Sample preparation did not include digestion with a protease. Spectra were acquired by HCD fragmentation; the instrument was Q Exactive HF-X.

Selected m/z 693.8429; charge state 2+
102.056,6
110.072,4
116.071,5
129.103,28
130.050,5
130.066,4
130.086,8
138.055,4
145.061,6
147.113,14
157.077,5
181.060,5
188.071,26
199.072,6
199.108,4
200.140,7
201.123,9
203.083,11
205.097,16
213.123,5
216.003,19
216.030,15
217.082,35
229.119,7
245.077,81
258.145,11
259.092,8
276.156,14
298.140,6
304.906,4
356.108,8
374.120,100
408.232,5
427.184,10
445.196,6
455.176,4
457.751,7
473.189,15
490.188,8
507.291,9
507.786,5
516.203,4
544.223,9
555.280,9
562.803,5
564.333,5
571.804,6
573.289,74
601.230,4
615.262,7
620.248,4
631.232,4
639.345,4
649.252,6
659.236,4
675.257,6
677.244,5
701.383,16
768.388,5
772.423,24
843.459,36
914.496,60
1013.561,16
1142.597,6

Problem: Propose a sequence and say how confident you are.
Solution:
1) DEEVAAAKPAEEK | secure

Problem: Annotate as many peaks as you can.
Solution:
102.056  immonium E
129.103  y1-H2O
130.086  y1-NH3
147.113  y1
200.140  internal AK
201.123  internal EV-CO
217.082  a2
229.119  internal EV
245.077  b2
258.145  y2-H2O
259.092  internal EE
276.156  y2
298.140  internal PAE
356.108  b3-H2O
374.120  b3
427.184  internal PAEE
445.196  a4
455.176  b4-H2O
457.751  y9(2+)
473.189  b4
507.291  y10(2+)
544.223  b5
555.280  y5-H2O
562.803  y11-H2O(2+)
571.804  y11(2+)
573.289  y5
615.262  b6
701.383  y6
772.423  y7
843.459  y8
914.496  y9
1013.561  y10
1142.597  y11

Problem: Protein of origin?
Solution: Uncharacterized protein (HERILL_LOCUS12798, A0A7R8YZB4), residues 96 to 108.

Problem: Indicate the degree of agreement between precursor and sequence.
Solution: Expected m/z 693.8410; deviation +2.7 ppm.

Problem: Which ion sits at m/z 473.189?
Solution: m/z: 473.189 | Ion: b4 | Description: the first 4 residues (DEEV), charge 1+